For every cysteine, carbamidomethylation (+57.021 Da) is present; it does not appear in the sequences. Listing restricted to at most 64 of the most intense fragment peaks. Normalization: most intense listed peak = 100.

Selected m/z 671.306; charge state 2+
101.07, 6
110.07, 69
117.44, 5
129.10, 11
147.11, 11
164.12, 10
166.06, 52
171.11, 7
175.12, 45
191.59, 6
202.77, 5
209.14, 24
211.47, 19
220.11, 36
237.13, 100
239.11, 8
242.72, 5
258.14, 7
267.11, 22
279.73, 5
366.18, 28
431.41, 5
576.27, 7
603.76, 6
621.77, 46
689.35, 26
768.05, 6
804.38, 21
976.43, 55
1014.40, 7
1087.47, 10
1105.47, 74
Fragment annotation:
y(1) 175.12
y(5) 576.27
y(6) 689.35
y(7) 804.38
y(9) 976.43
y(10) 1105.47
y(11)²⁺ 621.77
b(2) 237.13
b(3) 366.18
y(10)-H2O 1087.47
a(2) 209.14
internal HE-CO 239.11
internal HE 267.11
Imm-H 110.07
Leading candidate: VHEGDDLTNADR, secure, 99%
Modified residues: none | Matched intensity: 72%

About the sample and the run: Fecal proteins reduced (DTT), alkylated (iodoacetamide), SP3 bead clean-up, trypsin digestion, two peptide elution fractions; nanoLC on Acclaim PepMap C18 coupled via TriVersa NanoMate to Q Exactive HF, full MS 350-1550 m/z at 120,000 resolution, label-free. Sample conditions: organism: human gut metagenome; material: feces. The proteins were cleaved with trypsin. Mass spectrometer used: Q Exactive HF.